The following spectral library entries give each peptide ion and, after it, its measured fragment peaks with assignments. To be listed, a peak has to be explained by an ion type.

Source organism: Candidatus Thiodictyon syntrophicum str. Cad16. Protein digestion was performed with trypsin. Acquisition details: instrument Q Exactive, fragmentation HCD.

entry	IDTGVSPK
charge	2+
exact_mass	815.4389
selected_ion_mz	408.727
Ion m/z, Abundance, Annotation
129.102, 0.13, y(1)-H2O
130.087, 0.11, y(1)-NH3
147.113, 0.13, y(1)
157.097, 0.12, internal GV
201.123, 0.23, a(2)
226.155, 0.12, y(2)-H2O
229.118, 0.19, b(2)
244.166, 0.81, y(2)
331.197, 0.61, y(3)
487.288, 0.24, y(5)
588.333, 0.82, y(6)
685.351, 0.58, y(7)-H2O
703.362, 1.00, y(7)
Est. probability: 99%